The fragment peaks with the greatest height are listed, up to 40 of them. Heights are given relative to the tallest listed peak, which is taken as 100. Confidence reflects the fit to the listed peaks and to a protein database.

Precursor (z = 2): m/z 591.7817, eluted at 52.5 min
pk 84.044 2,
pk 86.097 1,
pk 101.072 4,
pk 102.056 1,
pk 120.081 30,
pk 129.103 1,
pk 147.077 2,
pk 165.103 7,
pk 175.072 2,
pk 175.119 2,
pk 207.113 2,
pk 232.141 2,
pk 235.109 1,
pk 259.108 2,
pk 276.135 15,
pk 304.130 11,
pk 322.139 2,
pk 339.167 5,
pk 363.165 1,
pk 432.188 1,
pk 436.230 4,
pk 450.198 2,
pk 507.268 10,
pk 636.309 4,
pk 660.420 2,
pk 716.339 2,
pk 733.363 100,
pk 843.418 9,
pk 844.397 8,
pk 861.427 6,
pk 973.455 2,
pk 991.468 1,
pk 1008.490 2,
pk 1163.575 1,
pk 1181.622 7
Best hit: SSFQPEAGFGR (high, 99%)
Modifications: none; Monoisotopic mass: 1181.5465 Da; Precursor error: +2.0 ppm; Bond coverage: 8 of 10; Residues the ladder does not order: G8-F9
Fragment assignments:
84.04	immonium E-H2O
101.07	immonium Q
102.06	immonium E
120.08	immonium F
147.08	a(2)
175.07	b(2)
175.12	y(1)
207.11	internal-SF-CO
232.14	y(2)
235.11	internal-SF
276.14	internal-FQ
304.13	b(3)-H2O
322.14	b(3)
363.17	internal-SFQ
432.19	b(4)-H2O
436.23	y(4)
450.20	b(4)
507.27	y(5)
636.31	y(6)
716.34	y(7)-NH3
733.36	y(7)
843.42	y(8)-H2O
844.40	y(8)-NH3
861.43	y(8)
991.47	y(9)-NH3
1008.49	y(9)

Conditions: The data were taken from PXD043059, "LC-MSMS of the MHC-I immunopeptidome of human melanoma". Source species: Homo sapiens. There was no protease digestion in this experiment. MS used: orbitrap.